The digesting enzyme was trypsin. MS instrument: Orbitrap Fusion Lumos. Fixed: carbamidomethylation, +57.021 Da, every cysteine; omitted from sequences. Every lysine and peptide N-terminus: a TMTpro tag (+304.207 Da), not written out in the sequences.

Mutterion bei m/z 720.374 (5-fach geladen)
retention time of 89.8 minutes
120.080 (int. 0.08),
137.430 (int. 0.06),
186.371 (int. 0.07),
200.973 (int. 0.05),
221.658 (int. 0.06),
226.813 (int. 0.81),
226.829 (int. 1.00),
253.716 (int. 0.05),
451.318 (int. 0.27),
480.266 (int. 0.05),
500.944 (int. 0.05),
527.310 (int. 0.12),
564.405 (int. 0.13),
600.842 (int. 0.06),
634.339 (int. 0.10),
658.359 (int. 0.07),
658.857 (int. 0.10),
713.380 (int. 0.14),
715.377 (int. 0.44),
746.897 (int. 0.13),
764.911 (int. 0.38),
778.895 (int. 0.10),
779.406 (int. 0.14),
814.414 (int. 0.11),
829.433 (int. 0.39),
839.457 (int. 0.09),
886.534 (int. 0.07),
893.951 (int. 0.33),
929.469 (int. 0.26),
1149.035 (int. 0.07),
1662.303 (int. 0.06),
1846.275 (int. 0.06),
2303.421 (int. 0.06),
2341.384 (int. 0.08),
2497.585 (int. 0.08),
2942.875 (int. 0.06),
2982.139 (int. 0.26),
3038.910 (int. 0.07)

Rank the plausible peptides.
HRLDVQFDNVEEAIAMSAM(ox)YAANHLK
Certainty: 85%
Alternatives: HRLDVQFDNVEEAIAM(ox)SAMYAANHLK (15%)
The peaks do not settle the modification site.

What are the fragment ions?
120.080 imm(F)
451.318 y1
527.310 b6++
564.405 y2
600.842 b7++
634.339 y8++
658.359 b8++
658.857 b8++ 13C
713.380 y10++
715.377 b9++
746.897 y11-CH4SO++
764.911 b10++
778.895 y11++
814.414 y12++
829.433 b11++
886.534 y5
893.951 b12++
929.469 b13++

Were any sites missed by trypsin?
Uncut after R2; total 1.

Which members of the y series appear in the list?
y1, y2, y5, y8, y10, y11 and y12.

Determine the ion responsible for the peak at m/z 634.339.
Peak at m/z 634.339, assigned y8++: the last 8 residues (MYAANHLK), charge 2+.

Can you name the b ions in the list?
b6, b7, b8, b9, b10, b11, b12 and b13.